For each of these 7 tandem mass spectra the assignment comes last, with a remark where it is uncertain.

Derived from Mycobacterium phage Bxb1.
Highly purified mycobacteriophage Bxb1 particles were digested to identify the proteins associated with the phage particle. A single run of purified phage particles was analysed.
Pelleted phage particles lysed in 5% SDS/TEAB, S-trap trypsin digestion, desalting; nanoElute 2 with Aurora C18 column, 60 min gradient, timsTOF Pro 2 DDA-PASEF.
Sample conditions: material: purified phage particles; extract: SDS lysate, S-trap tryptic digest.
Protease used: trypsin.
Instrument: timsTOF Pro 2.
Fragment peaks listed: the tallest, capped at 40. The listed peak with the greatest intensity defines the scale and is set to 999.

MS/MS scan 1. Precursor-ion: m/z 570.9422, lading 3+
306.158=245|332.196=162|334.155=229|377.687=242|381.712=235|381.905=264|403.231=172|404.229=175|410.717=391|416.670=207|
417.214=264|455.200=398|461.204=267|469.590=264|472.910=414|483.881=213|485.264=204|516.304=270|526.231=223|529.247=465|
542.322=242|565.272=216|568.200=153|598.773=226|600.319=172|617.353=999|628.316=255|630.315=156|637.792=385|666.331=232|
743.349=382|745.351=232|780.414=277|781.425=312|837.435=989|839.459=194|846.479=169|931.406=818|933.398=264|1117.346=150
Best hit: ERGWVDMGYTIVER
Probability: 0.99
Modified residues: none | Mass error: -8.6 ppm | Intensity explained: 47% | Protein match: Portal protein (11, Q9B0B0) | Observed mass: 1709.805 Da
Labelled peaks: 617.353 -> y5, 837.435 -> y7, 931.406 -> b8, 529.247 -> b4, 410.717 -> y7-NH3^2+, 743.349 -> b6, 780.414 -> y6, 516.304 -> y4, 628.316 -> b5, 381.712 -> y6-H2O^2+, 565.272 -> precursor-NH3^3+, 403.231 -> y3, 600.319 -> y5-NH3

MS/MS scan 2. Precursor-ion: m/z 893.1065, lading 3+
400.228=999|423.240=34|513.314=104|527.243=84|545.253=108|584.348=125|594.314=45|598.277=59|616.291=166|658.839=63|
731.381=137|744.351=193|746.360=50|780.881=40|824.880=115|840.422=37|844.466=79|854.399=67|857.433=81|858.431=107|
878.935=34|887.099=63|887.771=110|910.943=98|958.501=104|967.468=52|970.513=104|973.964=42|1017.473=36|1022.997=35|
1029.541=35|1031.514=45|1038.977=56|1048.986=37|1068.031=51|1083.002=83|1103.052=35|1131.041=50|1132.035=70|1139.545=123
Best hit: SVTDAAAQILM[Oxidation]NMQGTANLM[Oxidation]AIPQR
Probability: 0.80
Could also be: SVTDAAAQILMNM[Oxidation]QGTANLM[Oxidation]AIPQR (prob. 0.20)
Protein match: Portal protein (11, Q9B0B0) | Observed mass: 2676.298 Da
Labelled peaks, assuming the first: 400.228 -> y3, 744.351 -> b8, 616.291 -> b7, 731.381 -> y6, 584.348 -> y5, 545.253 -> b6, 970.513 -> b10, 958.501 -> y8, 513.314 -> y4, 910.943 -> y16^2+, 527.243 -> b6-H2O, 857.433 -> b9, 844.466 -> y7, 854.399 -> y15^2+, 887.099 -> precursor-H2O^3+, 598.277 -> b7-H2O, 967.468 -> y17^2+, 594.314 -> y11^2+, 1031.514 -> y18^2+, 780.881 -> y14^2+, 1029.541 -> y9, 1022.997 -> y18-NH3^2+, 878.935 -> y16-CH4SO^2+

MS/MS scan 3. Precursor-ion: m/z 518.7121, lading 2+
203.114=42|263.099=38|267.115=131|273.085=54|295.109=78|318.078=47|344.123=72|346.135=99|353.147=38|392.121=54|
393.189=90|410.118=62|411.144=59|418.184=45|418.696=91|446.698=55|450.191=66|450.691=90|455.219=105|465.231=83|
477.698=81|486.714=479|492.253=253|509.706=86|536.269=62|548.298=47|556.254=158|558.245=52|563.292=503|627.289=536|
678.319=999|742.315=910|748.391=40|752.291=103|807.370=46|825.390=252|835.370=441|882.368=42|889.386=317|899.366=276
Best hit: M[Oxidation]FDAYM[Oxidation]AR
Probability: 0.99
Modified residues: oxidation on M1 and oxidation on M6 | Mass error: -5.5 ppm | Intensity explained: 68% | Protein match: Portal protein (11, Q9B0B0) | Observed mass: 1035.410 Da
Labelled peaks: 678.319 -> y6-CH4SO, 742.315 -> y6, 627.289 -> y5, 563.292 -> y5-CH4SO, 486.714 -> precursor-CH4SO^2+, 889.386 -> y7, 492.253 -> y4-CH4SO, 825.390 -> y7-CH4SO, 556.254 -> y4, 267.115 -> a2, 393.189 -> y3, 509.706 -> precursor-H2O^2+, 295.109 -> b2, 392.121 -> b3-H2O

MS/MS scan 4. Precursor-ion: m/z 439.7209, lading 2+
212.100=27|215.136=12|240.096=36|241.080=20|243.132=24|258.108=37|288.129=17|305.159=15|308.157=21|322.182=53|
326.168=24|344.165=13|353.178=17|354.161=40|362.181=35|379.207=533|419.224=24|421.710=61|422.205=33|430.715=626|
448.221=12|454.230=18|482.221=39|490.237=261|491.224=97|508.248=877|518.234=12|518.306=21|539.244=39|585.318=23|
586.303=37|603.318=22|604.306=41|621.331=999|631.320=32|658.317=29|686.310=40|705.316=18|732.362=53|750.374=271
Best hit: QELEGFR
Probability: 0.99
Modified residues: none | Mass error: -2.4 ppm | Intensity explained: 91% | Protein match: Portal protein (11, Q9B0B0) | Observed mass: 877.427 Da
Labelled peaks: 621.331 -> y5, 508.248 -> y4, 430.715 -> precursor-H2O^2+, 379.207 -> y3, 750.374 -> y6, 490.237 -> y4-H2O, 491.224 -> y4-NH3, 322.182 -> y2, 732.362 -> y6-H2O, 604.306 -> y5-NH3, 686.310 -> b6-H2O, 354.161 -> b3-NH3, 482.221 -> b4-H2O, 539.244 -> b5-H2O, 258.108 -> b2, 240.096 -> b2-H2O, 362.181 -> y3-NH3, 243.132 -> EL internal, 603.318 -> y5-H2O, 241.080 -> b2-NH3, 353.178 -> b3-H2O, 305.159 -> y2-NH3, 215.136 -> EL-CO internal

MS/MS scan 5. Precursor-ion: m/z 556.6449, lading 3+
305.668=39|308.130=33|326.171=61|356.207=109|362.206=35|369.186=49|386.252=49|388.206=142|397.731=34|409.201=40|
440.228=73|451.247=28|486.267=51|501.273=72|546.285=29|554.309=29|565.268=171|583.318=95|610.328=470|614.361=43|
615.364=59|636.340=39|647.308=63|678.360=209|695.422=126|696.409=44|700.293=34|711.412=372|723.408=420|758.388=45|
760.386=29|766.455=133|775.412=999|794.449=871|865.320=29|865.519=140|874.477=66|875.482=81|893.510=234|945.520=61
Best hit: RPDAIGLAVPLDM[Oxidation]RK
Probability: 0.99
Modified residues: oxidation on M13 | Mass error: -3.6 ppm | Intensity explained: 86% | Protein match: Portal protein (11, Q9B0B0) | Observed mass: 1666.913 Da
Labelled peaks: 775.412 -> y6, 794.449 -> b8, 610.328 -> b6, 723.408 -> b7, 711.412 -> y6-CH4SO, 893.510 -> b9, 678.360 -> y5, 565.268 -> y4, 388.206 -> y6^2+, 865.519 -> a9, 766.455 -> a8, 356.207 -> y6-CH4SO^2+, 440.228 -> b4, 501.273 -> y4-CH4SO, 874.477 -> y7, 945.520 -> y8, 326.171 -> PLD internal, 369.186 -> b3, 386.252 -> y3-CH4SO, 758.388 -> y6-NH3, 614.361 -> y5-CH4SO, 305.668 -> b6^2+, 362.206 -> b7^2+, 397.731 -> b8^2+

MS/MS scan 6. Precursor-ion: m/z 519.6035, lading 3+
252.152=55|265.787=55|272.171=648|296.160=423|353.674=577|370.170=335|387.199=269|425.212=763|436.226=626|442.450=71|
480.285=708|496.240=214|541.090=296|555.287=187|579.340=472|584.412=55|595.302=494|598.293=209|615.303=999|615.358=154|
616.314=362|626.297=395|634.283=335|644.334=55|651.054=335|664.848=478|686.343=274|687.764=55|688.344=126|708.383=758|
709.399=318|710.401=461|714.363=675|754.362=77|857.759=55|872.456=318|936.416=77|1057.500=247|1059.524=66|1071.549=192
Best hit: VEPPTALYAEVDPR
Probability: 0.99
Modified residues: none | Mass error: +0.3 ppm | Intensity explained: 47% | Protein match: Portal protein (11, Q9B0B0) | Observed mass: 1555.789 Da
Labelled peaks: 615.303 -> y5, 425.212 -> y7^2+, 708.383 -> b7, 272.171 -> y2, 595.302 -> b6, 664.848 -> y12^2+, 296.160 -> PPT internal, 616.314 -> y11^2+, 370.170 -> y3-NH3, 686.343 -> y6, 387.199 -> y3, 598.293 -> y5-NH3, 1071.549 -> b10

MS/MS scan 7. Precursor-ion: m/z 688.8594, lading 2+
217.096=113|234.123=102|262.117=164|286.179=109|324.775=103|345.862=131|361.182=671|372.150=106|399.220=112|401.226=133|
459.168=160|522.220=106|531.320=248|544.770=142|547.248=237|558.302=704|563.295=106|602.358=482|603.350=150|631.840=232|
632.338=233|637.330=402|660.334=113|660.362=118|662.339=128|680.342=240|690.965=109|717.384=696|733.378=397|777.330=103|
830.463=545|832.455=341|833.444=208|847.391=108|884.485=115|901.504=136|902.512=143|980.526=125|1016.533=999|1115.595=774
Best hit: NFVDALDALDRK
Probability: 0.99
Modified residues: none | Mass error: -3.9 ppm | Intensity explained: 67% | Protein match: Portal protein (11, Q9B0B0) | Observed mass: 1375.704 Da
Labelled peaks: 1016.533 -> y9, 1115.595 -> y10, 558.302 -> y10^2+, 717.384 -> y6, 361.182 -> b3, 830.463 -> y7, 602.358 -> y5, 531.320 -> y4, 680.342 -> precursor-NH3^2+, 547.248 -> b5, 632.338 -> a6, 631.840 -> y11^2+, 262.117 -> b2, 902.512 -> y8 13C, 901.504 -> y8, 884.485 -> y8-NH3, 660.334 -> b6, 399.220 -> VDAL internal, 234.123 -> a2